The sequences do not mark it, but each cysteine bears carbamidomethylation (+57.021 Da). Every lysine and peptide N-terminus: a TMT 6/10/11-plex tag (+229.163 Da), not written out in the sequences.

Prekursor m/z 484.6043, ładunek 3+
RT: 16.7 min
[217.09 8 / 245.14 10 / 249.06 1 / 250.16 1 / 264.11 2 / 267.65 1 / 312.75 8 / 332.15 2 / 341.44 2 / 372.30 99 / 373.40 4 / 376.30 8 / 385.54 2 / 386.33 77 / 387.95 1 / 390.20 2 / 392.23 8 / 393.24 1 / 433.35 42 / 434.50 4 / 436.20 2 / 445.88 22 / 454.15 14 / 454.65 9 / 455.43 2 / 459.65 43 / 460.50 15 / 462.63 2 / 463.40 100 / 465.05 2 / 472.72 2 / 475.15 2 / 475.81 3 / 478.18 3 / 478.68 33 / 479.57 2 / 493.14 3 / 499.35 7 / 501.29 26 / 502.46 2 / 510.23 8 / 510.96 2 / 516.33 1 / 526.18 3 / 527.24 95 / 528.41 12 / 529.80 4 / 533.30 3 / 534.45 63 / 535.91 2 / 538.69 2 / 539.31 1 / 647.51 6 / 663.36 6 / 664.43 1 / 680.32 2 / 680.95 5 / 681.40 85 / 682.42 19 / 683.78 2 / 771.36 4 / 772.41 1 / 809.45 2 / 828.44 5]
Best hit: CHPFFTGK
Match probability: 0.99
Modified residues: only the fixed ones; Precursor mass error: +7.8 ppm; Intensity explained: 71%; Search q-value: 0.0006; Protein match: Large ribosomal subunit protein bL31 (rpmE, P0A7N0); Protein's organism: Escherichia coli; Observed mass: 1450.791 Da; Residues whose order the peaks leave open: none
Peak labels: 312.75 = b3++, 376.30 = y1+, 386.33 = b4++, 390.20 = b1+, 433.35 = y2+, 434.50 = y2+ iso1, 459.65 = b5++, 463.40 = y6++, 478.68 = parent-H2O+++, 499.35 = a2+, 501.29 = b6-H2O++, 510.23 = b6++, 527.24 = b2+, 528.41 = b2+ iso1, 529.80 = b7-H2O++, 534.45 = y3+, 681.40 = y4+, 682.42 = y4+ iso1, 771.36 = b4+, 772.41 = b4+ iso1, 828.44 = y5+

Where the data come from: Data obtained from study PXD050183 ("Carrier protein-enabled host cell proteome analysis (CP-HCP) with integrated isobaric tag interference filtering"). The biological source of the sample is Escherichia coli. Sample conditions: strain: DH5-alpha; material: cell lysate digest; medium: LB broth. The proteins underwent trypsin digestion. These are CID spectra acquired on Orbitrap Fusion. Fragment masses are of low resolution, good to about 0.5 m/z.